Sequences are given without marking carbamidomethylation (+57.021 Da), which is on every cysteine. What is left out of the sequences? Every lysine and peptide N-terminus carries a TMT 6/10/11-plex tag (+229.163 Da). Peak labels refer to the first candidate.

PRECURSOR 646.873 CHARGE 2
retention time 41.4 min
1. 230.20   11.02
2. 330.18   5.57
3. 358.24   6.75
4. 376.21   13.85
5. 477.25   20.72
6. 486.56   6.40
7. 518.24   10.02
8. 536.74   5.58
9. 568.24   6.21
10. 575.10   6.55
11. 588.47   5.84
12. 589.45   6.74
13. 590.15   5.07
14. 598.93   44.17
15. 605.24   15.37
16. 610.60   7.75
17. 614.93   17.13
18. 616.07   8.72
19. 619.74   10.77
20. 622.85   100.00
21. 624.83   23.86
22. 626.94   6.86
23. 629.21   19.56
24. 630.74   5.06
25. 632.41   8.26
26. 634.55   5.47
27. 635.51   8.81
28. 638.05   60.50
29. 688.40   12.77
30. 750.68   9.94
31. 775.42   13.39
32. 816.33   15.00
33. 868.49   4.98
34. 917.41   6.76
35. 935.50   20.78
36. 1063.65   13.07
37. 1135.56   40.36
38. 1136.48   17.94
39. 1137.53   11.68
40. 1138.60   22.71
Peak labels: 330.18 a2, 376.21 y1, 477.25 y2, 518.24 b3, 575.10 b4, 605.24 y3, 638.05 p-18^2, 688.40 b5, 775.42 y5, 816.33 b6, 935.50 y6
Candidate: GACGLQTK
Probability: 0.99
PTMs: only the fixed ones | Theoretical neutral mass: 1291.7324 Da | Cleavages seen: 6 of 7 | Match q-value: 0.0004 | Source protein: Vitelline membrane outer layer protein 1 homolog (VMO1, Q7Z5L0) | Residues: 172-179 | Neutral mass: 1291.731 Da

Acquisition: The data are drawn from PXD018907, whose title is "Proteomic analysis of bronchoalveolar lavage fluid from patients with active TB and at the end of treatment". Sample origin: Homo sapiens. Recorded for this sample: material: bronchoalveolar lavage fluid supernatant; mixed groups: active TB pretreatment and end of treatment in one TMT set; extract: albumin and IgG depleted, C18 StageTip fractionated peptides; fraction: fraction 5. Protease for the digest: trypsin. Precursors were fragmented using CID; instrument: Orbitrap Fusion Lumos. Fragment tolerance: 0.5 m/z.